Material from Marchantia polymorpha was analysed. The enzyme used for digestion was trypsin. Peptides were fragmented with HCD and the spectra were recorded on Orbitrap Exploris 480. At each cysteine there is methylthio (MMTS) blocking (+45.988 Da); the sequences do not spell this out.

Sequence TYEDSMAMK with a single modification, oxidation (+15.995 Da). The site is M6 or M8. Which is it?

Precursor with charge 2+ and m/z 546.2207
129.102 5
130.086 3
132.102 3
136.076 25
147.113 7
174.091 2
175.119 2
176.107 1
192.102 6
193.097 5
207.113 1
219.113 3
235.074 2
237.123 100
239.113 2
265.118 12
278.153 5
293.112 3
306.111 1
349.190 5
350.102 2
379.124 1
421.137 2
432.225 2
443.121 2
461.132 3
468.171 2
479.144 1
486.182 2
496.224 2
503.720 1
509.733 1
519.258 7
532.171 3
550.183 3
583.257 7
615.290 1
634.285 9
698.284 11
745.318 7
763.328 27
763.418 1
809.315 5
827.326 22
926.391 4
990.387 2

The ion evidence from y2+ at 278.153 and y3+ at 349.190 matches a modified M6 and not a modification on M8. The modification resides on M6; written in full, TYEDSM[Oxidation]AMK.

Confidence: 99%
Peak identities: 129.102 is y1-H2O+; 130.086 is y1-NH3+; 136.076 is imm. Y; 147.113 is y1+; 235.074 is internal SM[Oxidation]; 237.123 is a2+; 265.118 is b2+; 278.153 is y2+; 293.112 is internal YE; 306.111 is internal SM[Oxidation]A; 349.190 is y3+; 350.102 is internal DSM[Oxidation]; 421.137 is internal DSM[Oxidation]A; 432.225 is y4-CH4SO+; 479.144 is internal EDSM[Oxidation]; 496.224 is y4+; 519.258 is y5-CH4SO+; 583.257 is y5+; 634.285 is y6-CH4SO+; 698.284 is y6+; 763.328 is y7-CH4SO+; 809.315 is y7-H2O+; 827.326 is y7+; 926.391 is y8-CH4SO+; 990.387 is y8+